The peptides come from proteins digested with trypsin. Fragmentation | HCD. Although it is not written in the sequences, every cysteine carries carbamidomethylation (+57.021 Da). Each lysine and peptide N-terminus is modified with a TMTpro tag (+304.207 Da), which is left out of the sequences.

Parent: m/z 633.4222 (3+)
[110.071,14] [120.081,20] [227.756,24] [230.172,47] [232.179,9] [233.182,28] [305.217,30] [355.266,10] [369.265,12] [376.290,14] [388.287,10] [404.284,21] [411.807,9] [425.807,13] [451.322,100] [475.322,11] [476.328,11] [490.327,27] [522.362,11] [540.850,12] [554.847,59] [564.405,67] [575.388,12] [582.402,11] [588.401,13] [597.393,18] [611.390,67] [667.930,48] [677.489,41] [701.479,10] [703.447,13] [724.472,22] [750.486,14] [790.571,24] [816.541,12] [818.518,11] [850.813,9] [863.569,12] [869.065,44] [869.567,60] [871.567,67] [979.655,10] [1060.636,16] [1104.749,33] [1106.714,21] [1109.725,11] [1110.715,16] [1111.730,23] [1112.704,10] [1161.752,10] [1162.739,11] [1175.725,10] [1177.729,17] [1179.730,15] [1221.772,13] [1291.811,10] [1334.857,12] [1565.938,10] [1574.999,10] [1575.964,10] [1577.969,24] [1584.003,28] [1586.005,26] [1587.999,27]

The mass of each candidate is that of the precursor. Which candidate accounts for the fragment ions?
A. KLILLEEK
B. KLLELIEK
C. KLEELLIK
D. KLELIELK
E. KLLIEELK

C (KLEELLIK).

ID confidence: 99%
Ion assignments: 305.217 tag ion | 369.265 b1^2 | 425.807 b2^2 | 451.322 y1 | 490.327 b3^2 | 554.847 b4^2 | 564.405 y2 | 611.390 b5^2 | 667.930 b6^2 | 677.489 y3 | 724.472 b7^2 | 790.571 y4 | 979.655 b3 | 1161.752 y7 | 1221.772 b5 | 1334.857 b6